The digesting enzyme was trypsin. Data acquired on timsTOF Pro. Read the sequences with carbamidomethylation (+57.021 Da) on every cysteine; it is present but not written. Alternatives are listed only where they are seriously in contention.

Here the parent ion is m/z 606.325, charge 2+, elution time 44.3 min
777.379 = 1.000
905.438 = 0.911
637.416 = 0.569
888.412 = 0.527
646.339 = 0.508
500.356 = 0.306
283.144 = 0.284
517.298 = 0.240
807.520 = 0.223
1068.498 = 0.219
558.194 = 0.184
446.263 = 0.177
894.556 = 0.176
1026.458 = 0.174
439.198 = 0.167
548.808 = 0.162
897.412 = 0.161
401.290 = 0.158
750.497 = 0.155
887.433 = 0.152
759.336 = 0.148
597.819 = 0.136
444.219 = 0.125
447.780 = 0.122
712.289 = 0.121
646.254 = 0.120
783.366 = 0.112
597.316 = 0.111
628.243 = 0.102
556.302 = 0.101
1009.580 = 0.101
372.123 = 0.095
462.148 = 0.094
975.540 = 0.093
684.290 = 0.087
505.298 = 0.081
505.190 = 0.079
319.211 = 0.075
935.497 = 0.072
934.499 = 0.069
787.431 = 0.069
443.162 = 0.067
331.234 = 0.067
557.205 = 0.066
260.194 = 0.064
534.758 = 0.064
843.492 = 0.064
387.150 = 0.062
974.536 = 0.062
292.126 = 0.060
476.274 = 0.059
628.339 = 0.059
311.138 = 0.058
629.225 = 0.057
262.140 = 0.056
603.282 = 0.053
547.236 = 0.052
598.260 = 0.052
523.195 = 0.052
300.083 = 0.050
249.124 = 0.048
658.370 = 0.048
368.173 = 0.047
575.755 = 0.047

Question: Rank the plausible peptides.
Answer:
1. DSDSGLHVILR - 99%

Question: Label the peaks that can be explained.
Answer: [(637.416, "y5"), (500.356, "y4"), (807.520, "y7"), (894.556, "y8"), (548.808, "y10++"), (401.290, "y3"), (750.497, "y6"), (597.819, "parent-H2O++ iso1"), (447.780, "y8++"), (712.289, "b7"), (597.316, "parent-H2O++"), (1009.580, "y9"), (462.148, "b5"), (684.290, "a7"), (505.298, "y9++"), (319.211, "y5++"), (300.083, "b3-H2O")]

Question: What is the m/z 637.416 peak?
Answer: The ion at m/z 637.416 is y5, corresponding to the last 5 residues (HVILR), charge 1+.